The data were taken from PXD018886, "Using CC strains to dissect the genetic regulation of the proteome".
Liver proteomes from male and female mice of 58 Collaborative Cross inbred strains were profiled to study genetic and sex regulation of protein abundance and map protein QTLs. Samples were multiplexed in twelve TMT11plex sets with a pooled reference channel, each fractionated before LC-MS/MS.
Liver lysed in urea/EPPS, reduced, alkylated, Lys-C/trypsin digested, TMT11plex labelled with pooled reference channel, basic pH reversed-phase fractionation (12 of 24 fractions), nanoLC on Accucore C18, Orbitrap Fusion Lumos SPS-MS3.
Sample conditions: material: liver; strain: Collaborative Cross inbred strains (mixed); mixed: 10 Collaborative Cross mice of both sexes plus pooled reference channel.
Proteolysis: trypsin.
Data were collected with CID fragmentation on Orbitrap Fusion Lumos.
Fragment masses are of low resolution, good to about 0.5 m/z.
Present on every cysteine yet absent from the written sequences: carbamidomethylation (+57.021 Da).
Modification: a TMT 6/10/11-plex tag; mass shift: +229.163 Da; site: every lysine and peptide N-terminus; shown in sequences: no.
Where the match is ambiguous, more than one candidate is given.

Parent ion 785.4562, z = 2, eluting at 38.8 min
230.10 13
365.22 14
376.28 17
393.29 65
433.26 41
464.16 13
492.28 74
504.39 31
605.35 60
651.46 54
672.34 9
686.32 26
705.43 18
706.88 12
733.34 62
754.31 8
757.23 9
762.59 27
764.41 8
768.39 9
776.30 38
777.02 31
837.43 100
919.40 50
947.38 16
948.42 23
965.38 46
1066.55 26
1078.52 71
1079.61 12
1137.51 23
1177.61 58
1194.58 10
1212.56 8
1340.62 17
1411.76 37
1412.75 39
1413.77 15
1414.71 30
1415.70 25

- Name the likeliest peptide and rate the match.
  YVLQGEFAGK (0.99)

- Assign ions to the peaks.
  376.28: y1 +K, 433.26: y2 +G, 504.39: y3 +A, 651.46: y4 +F, 837.43: y6 +GE, 965.38: y7 +Q, 1078.52: y8 +L, 1177.61: y9 +V, 393.29: b1 +Y, 492.28: b2 +V, 605.35: b3 +L, 733.34: b4 +Q, 919.40: b6 +GE, 1066.55: b7 +F, 1137.51: b8 +A, 1194.58: b9 +G, 947.38: y7-H2O, 948.42: y7-NH3, 365.22: a1, 464.16: a2, 705.43: a4, 776.30: p-H2O(2+), 1079.61: y8 iso1

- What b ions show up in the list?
  b1, b2, b3, b4, b6, b7, b8 and b9.

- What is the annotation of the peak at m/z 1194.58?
  m/z 1194.58 is b9: the first 9 residues (YVLQGEFAG), charge 1+.